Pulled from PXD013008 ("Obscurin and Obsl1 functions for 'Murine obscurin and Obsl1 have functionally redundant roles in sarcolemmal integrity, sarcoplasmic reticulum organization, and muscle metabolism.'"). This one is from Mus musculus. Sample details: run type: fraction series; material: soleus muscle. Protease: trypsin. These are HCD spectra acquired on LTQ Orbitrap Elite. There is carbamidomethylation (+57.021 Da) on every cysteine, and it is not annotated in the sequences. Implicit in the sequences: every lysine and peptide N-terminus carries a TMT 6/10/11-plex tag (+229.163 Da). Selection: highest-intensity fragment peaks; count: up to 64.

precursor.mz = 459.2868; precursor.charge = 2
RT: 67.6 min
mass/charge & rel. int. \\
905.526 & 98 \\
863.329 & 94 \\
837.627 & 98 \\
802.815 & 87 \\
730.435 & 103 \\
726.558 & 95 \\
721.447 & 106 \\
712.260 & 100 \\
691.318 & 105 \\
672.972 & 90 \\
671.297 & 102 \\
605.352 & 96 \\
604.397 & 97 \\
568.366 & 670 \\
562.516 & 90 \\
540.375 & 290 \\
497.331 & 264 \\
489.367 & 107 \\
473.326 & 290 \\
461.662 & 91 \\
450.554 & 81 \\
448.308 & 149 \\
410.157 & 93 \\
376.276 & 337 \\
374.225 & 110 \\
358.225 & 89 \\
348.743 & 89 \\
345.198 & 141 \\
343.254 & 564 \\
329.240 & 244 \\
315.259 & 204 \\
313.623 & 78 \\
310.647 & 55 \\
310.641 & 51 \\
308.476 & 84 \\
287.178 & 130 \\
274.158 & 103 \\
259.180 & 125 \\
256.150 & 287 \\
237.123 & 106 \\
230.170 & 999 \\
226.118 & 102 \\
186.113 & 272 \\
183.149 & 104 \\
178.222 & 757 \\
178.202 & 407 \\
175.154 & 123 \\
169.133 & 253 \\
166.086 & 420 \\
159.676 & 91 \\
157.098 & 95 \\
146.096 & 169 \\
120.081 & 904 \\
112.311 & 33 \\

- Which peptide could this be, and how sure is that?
  LPGALAF
How sure: 95%
Next best: none in contention

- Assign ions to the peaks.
  y1 166.086 | y2 237.123 | b1 343.254 | b3 497.331 | b4 568.366 | a1 315.259 | internal PGA 226.118 | F immonium 120.081 | intact tag 230.170

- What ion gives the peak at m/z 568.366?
  The ion b4 accounts for m/z 568.366: the first 4 residues (LPGA), charge 1+.

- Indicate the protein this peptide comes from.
  Proline rich basic protein 1 (Prob1, A0A087WR45), residues 730 to 736.